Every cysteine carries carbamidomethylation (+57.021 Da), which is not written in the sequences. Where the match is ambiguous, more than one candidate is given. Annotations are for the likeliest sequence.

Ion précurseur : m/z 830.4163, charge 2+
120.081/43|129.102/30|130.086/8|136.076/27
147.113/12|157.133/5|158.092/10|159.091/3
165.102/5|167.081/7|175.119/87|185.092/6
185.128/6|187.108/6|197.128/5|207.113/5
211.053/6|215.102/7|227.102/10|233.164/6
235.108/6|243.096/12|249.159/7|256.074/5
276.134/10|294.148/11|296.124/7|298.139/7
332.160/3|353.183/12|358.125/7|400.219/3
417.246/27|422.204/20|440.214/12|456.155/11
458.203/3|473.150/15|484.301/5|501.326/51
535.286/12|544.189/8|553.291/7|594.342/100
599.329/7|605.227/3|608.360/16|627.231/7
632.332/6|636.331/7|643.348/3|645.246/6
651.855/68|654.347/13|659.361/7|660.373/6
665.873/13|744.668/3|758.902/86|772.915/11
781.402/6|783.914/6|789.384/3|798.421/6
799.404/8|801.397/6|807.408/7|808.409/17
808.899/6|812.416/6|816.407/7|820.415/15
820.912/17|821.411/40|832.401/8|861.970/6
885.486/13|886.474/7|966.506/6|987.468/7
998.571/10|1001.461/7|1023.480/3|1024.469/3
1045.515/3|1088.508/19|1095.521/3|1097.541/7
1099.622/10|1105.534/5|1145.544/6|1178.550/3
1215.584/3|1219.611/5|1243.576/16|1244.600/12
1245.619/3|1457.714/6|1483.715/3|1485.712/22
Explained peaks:
158.092	y1-NH3
175.119	y1
215.102	a2
243.096	b2
358.125	b3
400.219	y3-NH3
417.246	y3
473.150	b4
544.189	b5
594.342	y10++
627.231	b6-H2O
643.348	y11-NH3++
651.855	y11++
758.902	y13++
821.411	parent-H2O++
885.486	y7-NH3
998.571	y8-NH3
1001.461	b9
1099.622	y9-NH3
1215.584	a11
1243.576	b11
1457.714	a13
1485.712	b13
ID: [+27.9949]-DVDDATLSRLELER
Confidence: likely, 80%
Not ruled out: something else (unlikely, 20%)
Neutral mass: 1658.818 Da

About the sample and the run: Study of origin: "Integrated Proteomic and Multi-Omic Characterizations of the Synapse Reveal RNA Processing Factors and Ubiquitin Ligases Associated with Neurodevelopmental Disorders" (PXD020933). The study covers Homo sapiens and Mus musculus. Sample conditions: strain: hiPSC-derived induced neurons; material: induced neurons; time: 3 weeks; extract: postsynaptic density fraction. Peptides were generated by digestion with trypsin. Fragmentation: HCD; instrument: Q Exactive.